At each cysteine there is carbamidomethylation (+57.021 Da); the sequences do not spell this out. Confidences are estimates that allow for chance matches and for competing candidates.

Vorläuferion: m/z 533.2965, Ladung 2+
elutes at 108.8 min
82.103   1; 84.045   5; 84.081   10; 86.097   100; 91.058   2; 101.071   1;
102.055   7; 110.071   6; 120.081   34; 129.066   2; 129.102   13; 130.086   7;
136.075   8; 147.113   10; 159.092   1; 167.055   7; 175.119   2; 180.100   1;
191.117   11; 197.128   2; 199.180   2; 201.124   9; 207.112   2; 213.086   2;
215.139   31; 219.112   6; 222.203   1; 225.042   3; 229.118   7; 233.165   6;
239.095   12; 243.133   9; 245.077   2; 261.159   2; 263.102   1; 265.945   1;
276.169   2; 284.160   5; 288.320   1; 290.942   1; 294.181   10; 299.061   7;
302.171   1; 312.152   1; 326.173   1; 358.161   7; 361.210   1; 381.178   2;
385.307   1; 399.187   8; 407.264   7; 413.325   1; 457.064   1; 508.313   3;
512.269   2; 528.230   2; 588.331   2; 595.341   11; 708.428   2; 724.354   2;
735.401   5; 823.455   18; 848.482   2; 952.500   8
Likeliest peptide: LEDISTLFK [0.99]
Molecular formula: C49H80N10O16
Monoisotopic mass: 1064.5754 Da
Error: +2.9 ppm
Explained intensity: 73%
Cleavages seen: 8 of 8
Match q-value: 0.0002
Precursor neutral mass: 1064.578 Da
Stretches of unproven order: none
Identified fragments:
84.045,immonium E-H2O
84.081,immonium K-NH3
86.097,immonium L/I
102.055,immonium E
120.081,immonium F
129.102,y1-H2O
130.086,y1-NH3
147.113,y1
201.124,int. IS
215.139,a2
229.118,int. DI
233.165,int. LF-CO
243.133,b2
245.077,int. ED
261.159,int. LF
276.169,y2-H2O
284.160,int. IST-H2O
294.181,y2
302.171,int. IST
358.161,b3
407.264,y3
508.313,y4
595.341,y5
708.428,y6
823.455,y7
952.500,y8

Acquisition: The origin of the sample is Mytilus edulis. Conditions of this sample: material: digestive gland mitochondria; extract: phosphoprotein enrichment; treatment: hypoxia-reoxygenation (10 min anoxia, 15 min reoxygenation). The protein sample was treated with trypsin for digestion. The data come from Q Exactive.